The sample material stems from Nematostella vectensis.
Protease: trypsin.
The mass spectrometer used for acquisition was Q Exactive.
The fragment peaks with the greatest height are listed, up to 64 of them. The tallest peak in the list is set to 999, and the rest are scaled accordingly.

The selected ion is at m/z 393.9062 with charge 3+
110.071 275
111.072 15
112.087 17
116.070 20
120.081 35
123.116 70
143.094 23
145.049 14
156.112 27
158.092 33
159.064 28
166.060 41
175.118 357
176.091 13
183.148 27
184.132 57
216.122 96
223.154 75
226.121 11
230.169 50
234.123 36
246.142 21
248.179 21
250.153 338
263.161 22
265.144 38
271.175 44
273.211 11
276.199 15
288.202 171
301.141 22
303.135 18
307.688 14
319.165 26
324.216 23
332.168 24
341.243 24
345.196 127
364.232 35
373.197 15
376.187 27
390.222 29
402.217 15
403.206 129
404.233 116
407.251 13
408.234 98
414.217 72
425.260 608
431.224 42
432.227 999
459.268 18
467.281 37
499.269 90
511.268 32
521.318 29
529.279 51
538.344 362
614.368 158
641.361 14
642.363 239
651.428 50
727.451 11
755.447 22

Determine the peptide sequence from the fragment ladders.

The 3+ precursor at m/z 393.9062 corresponds to a neutral mass of 1178.697 Da.

y series, read from the C-terminus, beginning at water plus a proton (19.018):
y1 175.118: +156.100 = R
y2 288.202: +113.084 = L/I
y3 425.260: +137.058 = H
y4 538.344: +113.084 = L/I
y5 651.428: +113.084 = L/I
MH+ exceeds the last y ion by 528.28, corresponding to an unassigned stretch

The b series is read from the N-terminus and starts from a proton (1.007):
b1 345.196: +344.189 = D with the terminal +229.16
b2 432.227: +87.031 = S
b3 529.279: +97.052 = P
b4 642.363: +113.084 = L/I
b5 755.447: +113.084 = L/I
The last b ion falls 406.25 short of MH+ minus water, which corresponds to an unassigned stretch

The matched peptide reads [TMT6plex]-DSPIIHLR and has a calculated mass of 1178.697 Da. These steps cannot tell L from I.

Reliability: 99%
Identified fragments: y1 at 175.118 | y2 at 288.202 | y3 at 425.260 | y4 at 538.344 | y5 at 651.428 | b1 at 345.196 | b2 at 432.227 | b3 at 529.279 | b4 at 642.363 | b5 at 755.447 | y1-NH3 at 158.092 | y2-NH3 at 271.175 | y3-H2O at 407.251 | y3-NH3 at 408.234 | y4-NH3 at 521.318 | b2-H2O at 414.217 | b3-H2O at 511.268 | a2 at 404.233 | a4 at 614.368 | a5 at 727.451 | IIH internal at 364.232 | immonium H at 110.071 | immonium R-NH3 at 112.087 | tag ion at 230.169